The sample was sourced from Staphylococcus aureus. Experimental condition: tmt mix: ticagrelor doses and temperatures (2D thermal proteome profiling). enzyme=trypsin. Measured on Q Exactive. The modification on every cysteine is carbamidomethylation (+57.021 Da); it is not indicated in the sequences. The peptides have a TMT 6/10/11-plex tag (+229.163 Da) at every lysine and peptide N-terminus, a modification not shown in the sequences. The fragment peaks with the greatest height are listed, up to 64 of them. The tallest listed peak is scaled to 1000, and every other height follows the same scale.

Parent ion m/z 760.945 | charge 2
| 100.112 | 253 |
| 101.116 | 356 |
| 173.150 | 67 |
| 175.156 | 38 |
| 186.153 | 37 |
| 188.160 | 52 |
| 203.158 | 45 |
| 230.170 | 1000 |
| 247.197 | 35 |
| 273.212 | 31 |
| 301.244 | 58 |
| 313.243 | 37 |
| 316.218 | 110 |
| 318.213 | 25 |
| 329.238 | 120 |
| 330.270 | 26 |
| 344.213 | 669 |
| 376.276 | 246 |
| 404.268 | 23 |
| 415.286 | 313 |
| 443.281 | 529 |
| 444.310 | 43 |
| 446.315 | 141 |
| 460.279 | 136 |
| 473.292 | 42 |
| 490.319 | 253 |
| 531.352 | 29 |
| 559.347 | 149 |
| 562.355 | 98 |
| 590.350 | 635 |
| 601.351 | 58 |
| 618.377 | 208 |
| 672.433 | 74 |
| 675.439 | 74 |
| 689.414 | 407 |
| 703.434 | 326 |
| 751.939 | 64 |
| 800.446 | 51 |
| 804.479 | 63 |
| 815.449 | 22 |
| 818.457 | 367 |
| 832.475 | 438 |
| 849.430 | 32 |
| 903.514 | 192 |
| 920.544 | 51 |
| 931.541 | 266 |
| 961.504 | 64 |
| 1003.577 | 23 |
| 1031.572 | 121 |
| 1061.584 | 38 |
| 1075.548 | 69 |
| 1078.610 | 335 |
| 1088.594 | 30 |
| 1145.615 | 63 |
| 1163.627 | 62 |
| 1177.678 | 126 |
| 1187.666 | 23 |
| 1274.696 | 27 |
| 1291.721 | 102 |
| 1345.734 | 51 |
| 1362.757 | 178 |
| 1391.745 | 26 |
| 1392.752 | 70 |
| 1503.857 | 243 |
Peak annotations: 376.28 y1 +K, 490.32 y2 +N, 618.38 y3 +Q, 689.41 y4 +A, 818.46 y5 +E, 931.54 y6 +I, 1078.61 y7 +F, 1177.68 y8 +V, 344.21 b1 +N, 443.28 b2 +V, 590.35 b3 +F, 703.43 b4 +I, 832.48 b5 +E, 903.51 b6 +A, 1031.57 b7 +Q, 1145.62 b8 +N, 473.29 y2-NH3, 601.35 y3-NH3, 800.45 y5-H2O, 1061.58 y7-NH3, 815.45 b5-NH3, 316.22 a1, 415.29 a2, 562.36 a3, 675.44 a4, 804.48 a5, 1003.58 a7, 751.94 parent-H2O²⁺, 230.17 cleaved tag
Top candidate: NVFIEAQNK
Certainty: 0.99
Calculated monoisotopic mass: 1519.8764 Da
Intensity explained: 72%
Bonds covered: 8 of 8
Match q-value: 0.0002
Observed mass: 1519.875 Da
Order not fixed by the main ion series: none